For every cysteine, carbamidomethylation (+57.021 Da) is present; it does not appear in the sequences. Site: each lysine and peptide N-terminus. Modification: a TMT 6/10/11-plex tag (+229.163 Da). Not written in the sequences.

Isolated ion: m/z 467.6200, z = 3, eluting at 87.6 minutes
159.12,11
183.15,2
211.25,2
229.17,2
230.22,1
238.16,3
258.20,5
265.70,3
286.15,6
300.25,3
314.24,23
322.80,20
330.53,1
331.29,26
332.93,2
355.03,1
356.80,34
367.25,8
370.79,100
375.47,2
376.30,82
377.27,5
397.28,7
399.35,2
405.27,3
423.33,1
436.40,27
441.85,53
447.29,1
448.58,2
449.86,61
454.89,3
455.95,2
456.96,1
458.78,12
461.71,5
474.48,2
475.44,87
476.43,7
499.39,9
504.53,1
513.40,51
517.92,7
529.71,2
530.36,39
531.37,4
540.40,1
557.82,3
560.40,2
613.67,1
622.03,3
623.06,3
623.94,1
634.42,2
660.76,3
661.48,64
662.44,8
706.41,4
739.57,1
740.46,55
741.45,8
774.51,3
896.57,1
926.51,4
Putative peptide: HYPLWVK (prob. 99%)
Modifications: only the fixed ones
Molecular formula: C64[13C]8H107N13[15N]2O13
Monoisotopic mass: 1399.8382 Da
Precursor mass error: -0.0 ppm
Share of listed intensity explained: 69%
Backbone bonds with an ion: 6 of 6
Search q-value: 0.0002
Protein: MAX gene-associated protein (MGA, Q8IWI9)
Protein positions: 1156-1162
Observed mass: 1399.838 Da
Marked peaks:
376.30 → y1 +K
475.44 → y2 +V
661.48 → y3 +W
331.29 → y3(2+)
774.51 → y4 +L
436.40 → y5(2+) +P
517.92 → y6(2+) +Y
367.25 → b1 +H
530.36 → b2 +Y
265.70 → b2(2+)
314.24 → b3(2+) +P
740.46 → b4 +L
370.79 → b4(2+)
926.51 → b5 +W
513.40 → b6(2+) +V
454.89 → b5-H2O(2+)
159.12 → imm W
377.27 → y1 iso1
476.43 → y2 iso1
531.37 → b2 iso1
662.44 → y3 iso1
741.45 → b4 iso1

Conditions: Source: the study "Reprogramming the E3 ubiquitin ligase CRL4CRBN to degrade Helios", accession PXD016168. Sample: Homo sapiens. The digestion used trypsin. For these measurements the instrument was Orbitrap Fusion Lumos and fragmentation was done by CID. Low-resolution MS/MS; allow 0.5 m/z on fragment masses.